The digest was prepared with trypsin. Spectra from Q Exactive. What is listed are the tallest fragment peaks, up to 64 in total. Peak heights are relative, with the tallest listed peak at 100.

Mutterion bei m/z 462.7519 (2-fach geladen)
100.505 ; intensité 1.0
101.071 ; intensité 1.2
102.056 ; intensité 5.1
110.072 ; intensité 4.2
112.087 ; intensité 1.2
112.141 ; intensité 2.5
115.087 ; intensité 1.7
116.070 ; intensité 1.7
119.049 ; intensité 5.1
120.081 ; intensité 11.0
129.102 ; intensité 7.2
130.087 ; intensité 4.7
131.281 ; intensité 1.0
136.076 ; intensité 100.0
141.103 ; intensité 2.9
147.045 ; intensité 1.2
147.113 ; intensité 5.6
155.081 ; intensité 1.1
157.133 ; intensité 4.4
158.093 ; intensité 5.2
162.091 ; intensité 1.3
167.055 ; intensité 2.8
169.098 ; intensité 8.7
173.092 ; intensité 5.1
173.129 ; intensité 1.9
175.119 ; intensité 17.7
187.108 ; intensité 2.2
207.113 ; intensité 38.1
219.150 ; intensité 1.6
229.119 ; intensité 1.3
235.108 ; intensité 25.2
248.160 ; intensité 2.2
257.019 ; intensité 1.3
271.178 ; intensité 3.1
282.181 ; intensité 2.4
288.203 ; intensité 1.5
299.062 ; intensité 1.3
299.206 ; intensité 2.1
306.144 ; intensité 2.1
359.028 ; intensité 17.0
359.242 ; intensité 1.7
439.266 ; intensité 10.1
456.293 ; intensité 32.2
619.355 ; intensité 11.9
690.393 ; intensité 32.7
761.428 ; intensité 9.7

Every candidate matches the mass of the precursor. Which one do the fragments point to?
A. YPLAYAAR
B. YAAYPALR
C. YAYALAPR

B
Matched b and y ions per candidate: 2 for A, 9 for B and 5 for C.

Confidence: almost certain
Explained peaks:
mz,ion
175.12,y1
288.20,y2
359.24,y3
456.29,y4
619.36,y5
690.39,y6
761.43,y7
235.11,b2
306.14,b3
158.09,y1-NH3
271.18,y2-NH3
439.27,y4-NH3
207.11,a2
141.10,int PA-CO
169.10,int PA
282.18,int PAL
112.09,R-NH3 immonium
136.08,Y immonium